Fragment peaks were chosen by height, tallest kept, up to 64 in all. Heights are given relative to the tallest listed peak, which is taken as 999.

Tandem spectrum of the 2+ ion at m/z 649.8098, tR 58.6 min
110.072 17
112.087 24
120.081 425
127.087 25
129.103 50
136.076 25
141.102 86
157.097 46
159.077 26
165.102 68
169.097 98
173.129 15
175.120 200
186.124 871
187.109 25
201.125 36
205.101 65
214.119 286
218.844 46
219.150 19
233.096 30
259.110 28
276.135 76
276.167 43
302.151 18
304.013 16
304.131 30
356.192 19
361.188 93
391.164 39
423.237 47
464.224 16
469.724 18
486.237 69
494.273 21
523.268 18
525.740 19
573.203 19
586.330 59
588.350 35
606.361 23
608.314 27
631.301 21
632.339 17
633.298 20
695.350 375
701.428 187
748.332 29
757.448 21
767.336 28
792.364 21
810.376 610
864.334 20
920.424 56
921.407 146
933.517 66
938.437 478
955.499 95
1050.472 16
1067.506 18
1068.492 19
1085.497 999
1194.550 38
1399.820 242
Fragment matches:
ion	m/z
y9	1085.497
a2	186.124
y7	810.376
y8	938.437
immonium F	120.081
y6	695.350
b2	214.119
y1	175.120
y8-17	921.407
b3	361.188
int(FQ)	276.135
y8-18	920.424
y3	423.237
y2	276.167
int(FQD)	391.164
y5	608.314
immonium R-17	112.087
y4	494.273
y7-18	792.364
y9-18	1067.506
y8^2+	469.724
Proposed sequence: NVFQDSNAFTR, 99%
Modified residues: none; Chemical formula: C56H83N17O19; Mass error: -0.1 ppm; Bond coverage: 9 of 10; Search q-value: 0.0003; Source protein: Josephin-1 (JOSD1, Q15040); Protein positions: 43-53; Neutral mass: 1297.605 Da

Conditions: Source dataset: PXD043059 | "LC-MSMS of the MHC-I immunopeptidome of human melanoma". The biological source of the sample is Homo sapiens. Sample conditions: extract: MHC class I immunoprecipitated peptides. Take into account that no protease digestion was applied to these peptides. Mass spectrometer: orbitrap.